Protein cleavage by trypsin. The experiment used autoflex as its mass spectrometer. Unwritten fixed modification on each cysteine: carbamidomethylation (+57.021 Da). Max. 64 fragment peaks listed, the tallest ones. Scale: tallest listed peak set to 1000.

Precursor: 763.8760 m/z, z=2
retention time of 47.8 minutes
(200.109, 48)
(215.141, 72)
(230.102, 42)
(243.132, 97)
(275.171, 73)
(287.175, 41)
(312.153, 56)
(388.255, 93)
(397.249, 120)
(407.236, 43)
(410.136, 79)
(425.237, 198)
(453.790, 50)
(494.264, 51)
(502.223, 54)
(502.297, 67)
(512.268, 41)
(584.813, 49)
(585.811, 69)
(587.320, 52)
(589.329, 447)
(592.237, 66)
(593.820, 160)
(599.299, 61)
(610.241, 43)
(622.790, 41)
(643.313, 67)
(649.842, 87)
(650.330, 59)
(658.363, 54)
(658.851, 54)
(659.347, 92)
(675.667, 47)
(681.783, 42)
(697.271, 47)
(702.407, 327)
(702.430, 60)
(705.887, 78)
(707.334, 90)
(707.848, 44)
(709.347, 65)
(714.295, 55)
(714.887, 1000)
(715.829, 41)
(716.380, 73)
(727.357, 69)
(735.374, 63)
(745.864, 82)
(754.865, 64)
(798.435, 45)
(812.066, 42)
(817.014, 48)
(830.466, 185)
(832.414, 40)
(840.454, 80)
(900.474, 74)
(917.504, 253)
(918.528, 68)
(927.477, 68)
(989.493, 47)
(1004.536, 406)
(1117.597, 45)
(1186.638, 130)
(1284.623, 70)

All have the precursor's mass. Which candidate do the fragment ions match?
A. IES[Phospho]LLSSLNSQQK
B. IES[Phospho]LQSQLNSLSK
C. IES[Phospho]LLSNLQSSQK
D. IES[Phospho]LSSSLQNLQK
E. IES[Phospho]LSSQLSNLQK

E

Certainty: very strong
Fragment ions: y2 = 275.171; y3 = 388.255; y4 = 502.297; y5 = 589.329; y6 = 702.407; y7 = 830.466; y8 = 917.504; y9 = 1004.536; y11 = 1284.623; y12++ = 707.334; b2 = 243.132; b3 = 410.136; b5 = 610.241; b6 = 697.271; y8-NH3 = 900.474; y9-NH3++ = 494.264; y11-H3PO4 = 1186.638; y11-H3PO4++ = 593.820; b3-H3PO4 = 312.153; b4-H3PO4 = 425.237; b5-H3PO4 = 512.268; b5-H2O = 592.237; b6-H3PO4 = 599.299; b7-H3PO4 = 727.357; b8-H3PO4 = 840.454; b9-H3PO4 = 927.477; a2 = 215.141; precursor-H3PO4++ = 714.887; precursor-H2O++ = 754.865